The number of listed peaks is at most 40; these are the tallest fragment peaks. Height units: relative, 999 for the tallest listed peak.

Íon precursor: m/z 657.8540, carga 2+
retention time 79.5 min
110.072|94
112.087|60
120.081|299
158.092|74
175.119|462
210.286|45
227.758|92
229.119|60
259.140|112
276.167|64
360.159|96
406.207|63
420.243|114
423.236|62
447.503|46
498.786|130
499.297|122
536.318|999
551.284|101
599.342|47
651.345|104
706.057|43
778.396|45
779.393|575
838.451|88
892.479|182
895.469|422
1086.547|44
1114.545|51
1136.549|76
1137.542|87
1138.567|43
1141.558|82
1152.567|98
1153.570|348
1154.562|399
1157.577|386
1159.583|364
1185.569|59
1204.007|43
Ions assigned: y1 +R (175.119), y2 +T (276.167), y3 +F (423.236), y4 +I (536.318), y5 +D (651.345), y7 +ML (895.469), b1 +(tmtpro)-D (420.243), b2 +M (551.284), b4 +LD (779.393), b5 +I (892.479), y1-NH3 (158.092), y2-NH3 (259.140), y3-NH3 (406.207), int LD (229.119), int MLD (360.159), immonium R-NH3 (112.087), immonium F (120.081)
Ranked matches:
- (tmtpro)-DMLDIFTR (confident)
Formula: C52[13C]7H96N12[15N]2O17S
Mass error: -3.0 ppm
Source protein: Signal peptide peptidase-like 2B (SPPL2B, Q8TCT7)
Protein positions: 147-154
Order not shown by the fragments: none

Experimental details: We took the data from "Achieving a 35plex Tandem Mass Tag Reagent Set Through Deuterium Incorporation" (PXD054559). This one is from Homo sapiens. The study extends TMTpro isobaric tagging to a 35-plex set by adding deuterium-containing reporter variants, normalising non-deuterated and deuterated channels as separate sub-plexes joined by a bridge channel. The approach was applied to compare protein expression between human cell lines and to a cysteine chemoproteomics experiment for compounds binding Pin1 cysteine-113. Digestion: trypsin. Tandem mass spectra were obtained by HCD.